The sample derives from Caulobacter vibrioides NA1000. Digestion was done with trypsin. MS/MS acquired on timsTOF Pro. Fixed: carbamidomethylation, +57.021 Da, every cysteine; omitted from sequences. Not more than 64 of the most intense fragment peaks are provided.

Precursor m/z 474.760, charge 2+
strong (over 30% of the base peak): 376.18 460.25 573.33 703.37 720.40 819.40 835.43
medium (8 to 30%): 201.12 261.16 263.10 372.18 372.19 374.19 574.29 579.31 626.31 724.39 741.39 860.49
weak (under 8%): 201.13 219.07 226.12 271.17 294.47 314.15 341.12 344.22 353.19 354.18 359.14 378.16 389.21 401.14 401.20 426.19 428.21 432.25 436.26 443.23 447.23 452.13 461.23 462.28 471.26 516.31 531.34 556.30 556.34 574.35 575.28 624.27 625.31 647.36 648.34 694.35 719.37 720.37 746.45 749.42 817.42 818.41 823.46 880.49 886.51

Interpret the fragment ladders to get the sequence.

The 2+ precursor ion, m/z 474.760, has neutral mass 947.505 Da.

y ladder (C-terminus first), start = water + proton (19.018):
y2 261.16: +242.14 = tentatively E + L/I, or K + N, order unknown
y3 389.21: +128.05 = Q
y4 460.25: +71.04 = A
y5 573.33: +113.08 = L/I
y6 720.40: +147.07 = F
y7 835.43: +115.03 = D
Step from the final y ion to the whole peptide (MH+): 113.08 = L/I

Sequence with mass gaps: LDFLAQ[242.14]. I and L are not distinguished.

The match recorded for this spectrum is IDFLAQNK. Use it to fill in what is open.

Gap 242.14 -> NK (242.138)
Calculated mass 947.508 Da; observed 947.505 Da.

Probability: 0.99
Explained peaks:
201.12  a2
261.16  y2
263.10  internal DF
314.15  internal AQN
372.19  y3-NH3
376.18  b3
389.21  y3
460.25  y4
471.26  b4-H2O
556.30  y5-NH3
573.33  y5
703.37  y6-NH3
720.40  y6
817.42  y7-H2O
818.41  y7-NH3
835.43  y7